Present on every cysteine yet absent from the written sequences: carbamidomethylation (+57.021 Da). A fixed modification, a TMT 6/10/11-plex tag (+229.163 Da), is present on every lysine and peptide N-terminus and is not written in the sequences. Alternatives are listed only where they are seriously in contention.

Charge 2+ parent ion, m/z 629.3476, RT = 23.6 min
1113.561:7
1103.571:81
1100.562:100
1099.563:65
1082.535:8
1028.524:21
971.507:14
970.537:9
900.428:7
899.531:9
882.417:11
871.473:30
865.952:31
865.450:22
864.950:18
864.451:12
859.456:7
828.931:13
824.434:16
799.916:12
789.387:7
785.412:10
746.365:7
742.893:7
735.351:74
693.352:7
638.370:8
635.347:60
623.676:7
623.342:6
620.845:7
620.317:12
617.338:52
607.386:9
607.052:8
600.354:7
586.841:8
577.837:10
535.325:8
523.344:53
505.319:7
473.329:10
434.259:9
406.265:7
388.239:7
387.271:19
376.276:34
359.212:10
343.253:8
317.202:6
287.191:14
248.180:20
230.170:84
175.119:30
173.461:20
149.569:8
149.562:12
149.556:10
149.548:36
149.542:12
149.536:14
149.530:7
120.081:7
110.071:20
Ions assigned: [(376.276, "y1"), (523.344, "y2"), (638.370, "y3"), (824.434, "y5"), (971.507, "y6"), (287.191, "b1"), (434.259, "b2"), (735.351, "b5"), (882.417, "b6"), (406.265, "a2"), (120.081, "immonium F"), (230.170, "whole tag")]
Candidate sequences:
  GFGEDFK (confidence 0.99)
Chemical formula: C53[13C]8H90N10[15N]2O16; Theoretical neutral mass: 1256.6807 Da; Precursor mass error: -0.0 ppm; Cleavages seen: 5 of 6; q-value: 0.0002; Protein: Beta-hexosaminidase subunit alpha (HEXA, P06865); Protein's organism: Homo sapiens; Observed mass: 1256.681 Da

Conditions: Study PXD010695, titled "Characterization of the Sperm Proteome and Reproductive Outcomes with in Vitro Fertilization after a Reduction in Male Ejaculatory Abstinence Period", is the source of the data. The biological material was derived from Homo sapiens. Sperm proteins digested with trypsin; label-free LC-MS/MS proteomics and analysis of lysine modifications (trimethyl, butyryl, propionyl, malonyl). Experimental condition: material: sperm from semen; clinical group: normal. Cleaved with trypsin. Fragmentation: HCD; instrument: Orbitrap Fusion.